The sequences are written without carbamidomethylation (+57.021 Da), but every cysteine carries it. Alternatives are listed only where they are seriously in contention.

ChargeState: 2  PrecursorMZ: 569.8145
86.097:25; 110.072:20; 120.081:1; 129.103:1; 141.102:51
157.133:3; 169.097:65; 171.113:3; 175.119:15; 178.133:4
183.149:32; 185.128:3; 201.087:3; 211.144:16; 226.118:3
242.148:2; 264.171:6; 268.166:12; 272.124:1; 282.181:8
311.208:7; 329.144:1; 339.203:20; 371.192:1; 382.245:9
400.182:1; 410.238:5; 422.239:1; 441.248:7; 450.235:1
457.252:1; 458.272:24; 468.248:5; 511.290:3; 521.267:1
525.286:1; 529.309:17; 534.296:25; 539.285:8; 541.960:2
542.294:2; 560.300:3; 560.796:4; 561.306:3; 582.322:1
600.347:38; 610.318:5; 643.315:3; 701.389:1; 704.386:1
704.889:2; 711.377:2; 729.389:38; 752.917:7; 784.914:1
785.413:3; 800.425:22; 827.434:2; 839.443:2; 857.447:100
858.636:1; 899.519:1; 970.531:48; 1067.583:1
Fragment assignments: 175.119 y(1) +R, 458.272 y(4) +PSV, 529.309 y(5) +A, 600.347 y(6) +A, 729.389 y(7) +E, 800.425 y(8) +A, 857.447 y(9) +G, 970.531 y(10) +L, 1067.583 y(11) +P, 534.296 y(11)^2, 169.097 b(2) +AP, 282.181 b(3) +L, 339.203 b(4) +G, 410.238 b(5) +A, 539.285 b(6) +E, 610.318 b(7) +A, 441.248 y(4)-17, 711.377 y(7)-18, 839.443 y(9)-18, 525.286 y(11)-18^2, 264.171 b(3)-18, 521.267 b(6)-18, 141.102 a(2), 311.208 a(4), 382.245 a(5), 511.290 a(6), 582.322 a(7), 561.306 p-17^2, 171.113 int(LG), 183.149 int(PL-28), 201.087 int(AE), 211.144 int(PL), 242.148 int(LGA), 268.166 int(PLG), 272.124 int(AEA), 329.144 int(GAEA), 371.192 int(LGAE), 468.248 int(PLGAE), 86.097 L/I immonium
Top hit: APLGAEAAPSVR (almost certain, 99%)
Elemental formula: C49H83N15O16
Calculated monoisotopic mass: 1137.6142 Da
Precursor error: +0.2 ppm
Bond coverage: 9 of 11
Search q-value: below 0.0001
Protein's organism: Frankia alni
Measured neutral mass: 1137.614 Da

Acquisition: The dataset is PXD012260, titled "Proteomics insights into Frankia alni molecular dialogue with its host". Species sampled: Frankia alni ACN14a. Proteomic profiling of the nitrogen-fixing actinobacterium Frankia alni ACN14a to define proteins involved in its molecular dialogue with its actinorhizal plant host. Digestion of the proteins employed trypsin. What were the spectra measured on? Q Exactive.